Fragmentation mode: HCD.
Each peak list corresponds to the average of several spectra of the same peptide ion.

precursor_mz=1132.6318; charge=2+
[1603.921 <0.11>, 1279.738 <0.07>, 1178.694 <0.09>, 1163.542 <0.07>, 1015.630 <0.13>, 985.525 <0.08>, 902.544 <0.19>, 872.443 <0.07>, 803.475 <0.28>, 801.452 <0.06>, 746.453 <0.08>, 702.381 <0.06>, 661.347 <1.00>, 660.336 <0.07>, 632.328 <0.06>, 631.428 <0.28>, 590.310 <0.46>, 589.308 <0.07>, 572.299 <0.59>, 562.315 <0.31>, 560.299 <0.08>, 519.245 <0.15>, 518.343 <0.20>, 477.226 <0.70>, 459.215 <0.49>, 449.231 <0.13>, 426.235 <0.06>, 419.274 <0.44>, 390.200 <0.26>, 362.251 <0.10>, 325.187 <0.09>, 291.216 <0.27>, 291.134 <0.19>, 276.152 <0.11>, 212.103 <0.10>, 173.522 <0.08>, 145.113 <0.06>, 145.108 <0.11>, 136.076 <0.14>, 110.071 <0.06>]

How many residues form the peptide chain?
19 amino acid residues.

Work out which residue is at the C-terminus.
The residue is lysine (K).

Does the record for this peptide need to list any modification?
Yes, record an iTRAQ 4-plex tag on the N-terminus and an iTRAQ 4-plex tag on K19.

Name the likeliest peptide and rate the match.
[+144.1021]-MNSIAPNLTYLVGDLVGAK[+144.1021] (99%)

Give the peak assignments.
136.076: imm(Y), 145.108: cleaved tag, 212.103: int PN, 276.152: b1, 291.216: y1, 325.187: int PNL, 362.251: y2, 419.274: y3, 426.235: int PNLT, 449.231: a3, 459.215: b3-H2O, 477.226: b3, 518.343: y4, 562.315: a4, 572.299: b4-H2O, 589.308: int PNLTY, 590.310: b4, 631.428: y5, 661.347: b5, 702.381: int PNLTYL, 746.453: y6, 803.475: y7, 872.443: b7, 902.544: y8, 985.525: b8, 1015.630: y9, 1178.694: y10, 1279.738: y11, 1603.921: y14

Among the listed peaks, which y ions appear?
y1, y2, y3, y4, y5, y6, y7, y8, y9, y10, y11 and y14.

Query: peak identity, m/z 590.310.
It is b4 at m/z 590.310: the first 4 residues (MNSI), charge 1+.

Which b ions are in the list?
b1, b3, b4, b5, b7 and b8.